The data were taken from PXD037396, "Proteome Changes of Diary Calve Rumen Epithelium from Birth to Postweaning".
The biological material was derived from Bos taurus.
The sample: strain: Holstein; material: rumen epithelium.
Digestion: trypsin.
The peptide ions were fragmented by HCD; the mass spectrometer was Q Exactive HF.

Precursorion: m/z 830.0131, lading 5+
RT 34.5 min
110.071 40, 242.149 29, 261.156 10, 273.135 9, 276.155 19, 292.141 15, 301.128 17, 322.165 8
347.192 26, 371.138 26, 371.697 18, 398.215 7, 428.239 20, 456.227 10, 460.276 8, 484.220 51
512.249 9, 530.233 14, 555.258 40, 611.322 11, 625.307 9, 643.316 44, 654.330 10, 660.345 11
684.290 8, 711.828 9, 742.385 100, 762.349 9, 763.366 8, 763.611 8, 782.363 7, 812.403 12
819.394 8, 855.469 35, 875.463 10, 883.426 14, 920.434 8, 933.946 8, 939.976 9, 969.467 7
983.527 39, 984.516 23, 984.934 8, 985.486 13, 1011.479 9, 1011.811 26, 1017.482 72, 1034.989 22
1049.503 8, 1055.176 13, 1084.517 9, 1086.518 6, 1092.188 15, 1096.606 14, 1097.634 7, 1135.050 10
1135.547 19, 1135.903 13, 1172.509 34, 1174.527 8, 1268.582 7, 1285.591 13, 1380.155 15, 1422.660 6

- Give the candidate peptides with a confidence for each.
  HYQTLVIQLPGHPQHQTVTTTEITHLGTC[Carbamidomethyl]QDVNHNK - 99%

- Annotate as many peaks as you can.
  * 110.071 = immonium H
* 242.149 = int. IQ
* 261.156 = y2
* 273.135 = a2
* 292.141 = int. PGH
* 301.128 = b2
* 322.165 = b5^2+
* 371.697 = b6^2+
* 398.215 = y3
* 428.239 = b7^2+
* 512.249 = y4
* 530.233 = b4
* 611.322 = y5
* 625.307 = b5-H2O
* 643.316 = b5
* 660.345 = b17^3+
* 711.828 = y12^2+
* 742.385 = b6
* 762.349 = y13^2+
* 855.469 = b7
* 875.463 = b15^2+
* 883.426 = y15^2+
* 920.434 = y24^3+
* 933.946 = y16^2+
* 983.527 = b8
* 1017.482 = y27^3+
* 1034.989 = y18^2+
* 1055.176 = y28^3+
* 1084.517 = y19^2+
* 1096.606 = b9
* 1135.050 = y20^2+
* 1135.547 = y30^3+
* 1172.509 = y10
* 1268.582 = y11-NH3
* 1285.591 = y11
* 1380.155 = y24^2+
* 1422.660 = y12